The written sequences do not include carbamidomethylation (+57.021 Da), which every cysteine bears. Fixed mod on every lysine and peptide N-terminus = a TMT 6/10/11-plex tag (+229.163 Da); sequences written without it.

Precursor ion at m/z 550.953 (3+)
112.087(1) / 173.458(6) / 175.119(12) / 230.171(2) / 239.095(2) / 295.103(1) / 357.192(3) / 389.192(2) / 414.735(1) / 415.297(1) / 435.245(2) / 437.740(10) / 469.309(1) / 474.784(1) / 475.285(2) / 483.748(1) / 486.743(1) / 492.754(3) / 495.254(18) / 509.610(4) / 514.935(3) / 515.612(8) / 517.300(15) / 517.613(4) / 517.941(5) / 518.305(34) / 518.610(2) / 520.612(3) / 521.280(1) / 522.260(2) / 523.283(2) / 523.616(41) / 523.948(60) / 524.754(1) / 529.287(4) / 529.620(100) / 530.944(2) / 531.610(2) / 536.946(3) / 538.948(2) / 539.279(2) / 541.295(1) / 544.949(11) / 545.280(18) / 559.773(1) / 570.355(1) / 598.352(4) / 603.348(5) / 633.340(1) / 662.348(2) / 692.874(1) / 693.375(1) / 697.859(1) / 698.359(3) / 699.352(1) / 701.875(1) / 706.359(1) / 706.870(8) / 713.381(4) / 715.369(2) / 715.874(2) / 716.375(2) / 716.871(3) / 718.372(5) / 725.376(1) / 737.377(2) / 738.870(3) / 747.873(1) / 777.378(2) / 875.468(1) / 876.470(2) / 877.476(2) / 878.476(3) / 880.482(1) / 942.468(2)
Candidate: M[Oxidation]REDRDSLVER
Probability correct: 0.99
Share of listed intensity explained: 43%
Backbone bonds with an ion: 6 of 10
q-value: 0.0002
Precursor neutral mass: 1649.837 Da
Stretches of unproven order: M1-R2, S7-E10
Fragment matches:
| m/z | ion |
|---|---|
| 175.119 | y(1)+ |
| 603.348 | y(5)+ |
| 718.372 | y(6)+ |
| 437.740 | y(7)++ |
| 495.254 | y(8)++ |
| 559.773 | y(9)++ |
| 662.348 | b(3)+ |
| 777.378 | b(4)+ |
| 389.192 | b(4)++ |
| 524.754 | b(6)++ |
| 738.870 | b(10)++ |
| 486.743 | y(8)-NH3++ |
| 469.309 | b(2)-CH4SO+ |
| 598.352 | b(3)-CH4SO+ |
| 713.381 | b(4)-CH4SO+ |
| 529.620 | parent-CH4SO+++ |
| 544.949 | parent-H2O+++ |
| 545.280 | parent-NH3+++ |
| 112.087 | immonium R-NH3 |
| 230.171 | whole tag |

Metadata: The sample originates from Homo sapiens. Sample conditions: material: sperm from semen; clinical group: normal. Digestion enzyme: trypsin. Run on Orbitrap Fusion, fragmented with HCD.